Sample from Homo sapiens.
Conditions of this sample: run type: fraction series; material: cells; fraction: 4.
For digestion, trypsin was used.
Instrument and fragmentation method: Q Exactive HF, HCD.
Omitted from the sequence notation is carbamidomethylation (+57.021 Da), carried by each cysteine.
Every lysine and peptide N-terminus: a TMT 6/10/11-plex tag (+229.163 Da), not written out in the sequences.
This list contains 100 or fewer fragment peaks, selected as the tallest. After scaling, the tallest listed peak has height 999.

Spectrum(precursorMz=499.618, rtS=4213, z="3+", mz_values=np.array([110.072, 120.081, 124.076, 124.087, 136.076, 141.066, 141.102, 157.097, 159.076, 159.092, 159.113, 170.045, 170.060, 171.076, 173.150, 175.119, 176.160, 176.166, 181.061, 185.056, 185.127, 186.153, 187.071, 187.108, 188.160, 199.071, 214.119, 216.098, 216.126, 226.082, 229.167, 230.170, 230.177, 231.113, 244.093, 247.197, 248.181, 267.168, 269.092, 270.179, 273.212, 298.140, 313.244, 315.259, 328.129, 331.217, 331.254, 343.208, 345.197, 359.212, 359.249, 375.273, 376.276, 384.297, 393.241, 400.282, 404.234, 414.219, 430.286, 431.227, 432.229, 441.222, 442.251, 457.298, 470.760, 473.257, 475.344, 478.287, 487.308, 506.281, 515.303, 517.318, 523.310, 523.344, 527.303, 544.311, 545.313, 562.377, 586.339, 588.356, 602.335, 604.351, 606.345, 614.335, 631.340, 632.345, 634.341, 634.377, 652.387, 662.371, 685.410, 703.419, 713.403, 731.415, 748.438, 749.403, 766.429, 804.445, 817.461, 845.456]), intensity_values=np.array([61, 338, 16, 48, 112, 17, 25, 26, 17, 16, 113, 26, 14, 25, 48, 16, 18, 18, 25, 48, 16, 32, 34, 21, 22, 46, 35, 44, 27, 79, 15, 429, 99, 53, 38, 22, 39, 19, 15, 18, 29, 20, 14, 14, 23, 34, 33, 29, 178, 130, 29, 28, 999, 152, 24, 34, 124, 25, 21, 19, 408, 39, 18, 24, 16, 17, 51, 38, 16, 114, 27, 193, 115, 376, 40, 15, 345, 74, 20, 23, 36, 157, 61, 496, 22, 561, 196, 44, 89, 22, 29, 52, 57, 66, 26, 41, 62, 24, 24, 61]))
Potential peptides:
* DSLSVNEFK - 99%
Mods: only the fixed ones
Molecular formula: C61[13C]8H111N13[15N]2O21
Calculated monoisotopic mass: 1495.8288 Da
Matched intensity: 67%
Organism: Homo sapiens
Neutral mass: 1495.832 Da
Residues whose order the peaks leave open: none
Peak assignments:
376.276: y1
523.344: y2
652.387: y3
766.429: y4
345.197: b1
432.229: b2
545.313: b3
632.345: b4
731.415: b5
845.456: b6
359.249: y1-NH3
634.377: y3-H2O
749.403: y4-NH3
414.219: b2-H2O
527.303: b3-H2O
614.335: b4-H2O
713.403: b5-H2O
404.234: a2
517.318: a3
604.351: a4
703.419: a5
817.461: a6
159.113: internal SV-CO
187.108: internal SV
214.119: internal VN
216.098: internal NE-CO
226.082: internal NE-H2O
244.093: internal NE
120.081: immonium F
230.170: tag ion